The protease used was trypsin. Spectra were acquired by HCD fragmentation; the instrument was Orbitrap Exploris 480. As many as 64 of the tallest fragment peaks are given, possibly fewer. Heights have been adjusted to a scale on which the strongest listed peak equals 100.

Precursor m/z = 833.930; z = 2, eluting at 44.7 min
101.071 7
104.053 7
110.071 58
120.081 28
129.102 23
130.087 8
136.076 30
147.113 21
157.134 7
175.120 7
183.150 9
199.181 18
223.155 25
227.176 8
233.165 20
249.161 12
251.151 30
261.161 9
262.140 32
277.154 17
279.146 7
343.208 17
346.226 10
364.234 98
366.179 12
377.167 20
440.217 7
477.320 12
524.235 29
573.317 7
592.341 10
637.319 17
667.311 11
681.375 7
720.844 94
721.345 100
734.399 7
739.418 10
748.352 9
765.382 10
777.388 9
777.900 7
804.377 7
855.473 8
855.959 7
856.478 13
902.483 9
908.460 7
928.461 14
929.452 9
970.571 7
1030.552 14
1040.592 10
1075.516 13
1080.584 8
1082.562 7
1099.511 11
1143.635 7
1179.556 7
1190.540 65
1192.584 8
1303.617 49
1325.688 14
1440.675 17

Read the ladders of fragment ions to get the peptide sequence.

The neutral mass of the precursor (m/z 833.930, 2+) is 1665.845 Da.

From a start of water plus a proton (19.018), the y ions read from the C-terminal end:
y1 147.113: +128.095 = K
y2 262.140: +115.027 = D
y3 377.167: +115.027 = D
y4 524.235: +147.068 = F
y5 637.319: +113.084 = L/I
y6 765.382: +128.063 = Q
y8 1075.516: +310.134 = a gap (could be F + Y, in either order)
y9 1190.540: +115.024 = D
y10 1303.617: +113.077 = L/I
y11 1440.675: +137.058 = H
What remains between the final y ion and the whole peptide (MH+)? 226.18 = a gap consistent with L/I + L/I

Here is the b series, read from the N-terminus and starting from a proton (1.007):
b2 227.176: +226.169 = a gap consistent with L/I + L/I
b3 364.234: +137.058 = H
b4 477.320: +113.086 = L/I
b5 592.341: +115.021 = D
b6 739.418: +147.077 = F
b7 902.483: +163.065 = Y
b8 1030.552: +128.069 = Q
b9 1143.635: +113.083 = L/I

Partial sequence: [226.169 Da]HLDFYQLFDDK. I and L are not distinguished.

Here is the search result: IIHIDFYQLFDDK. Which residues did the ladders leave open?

The gap of 226.169 is II, calculated 226.168.
Total: 1665.840 Da calculated, 1665.845 Da from the precursor.

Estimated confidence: 0.99
Matched peaks:
147.113,y1
262.140,y2
377.167,y3
524.235,y4
637.319,y5
765.382,y6
1075.516,y8
1190.540,y9
1303.617,y10
1440.675,y11
720.844,y11^2+
777.388,y12^2+
227.176,b2
364.234,b3
477.320,b4
592.341,b5
739.418,b6
902.483,b7
1030.552,b8
1143.635,b9
129.102,y1-H2O
130.087,y1-NH3
748.352,y6-NH3
346.226,b3-H2O
199.181,a2
223.155,int(IH-CO)
233.165,int(LF-CO)
251.151,int(IH)
261.161,int(LF)
366.179,int(HID)
101.071,imm(Q)
110.071,imm(H)
120.081,imm(F)
136.076,imm(Y)
721.345,y11^2+ isotope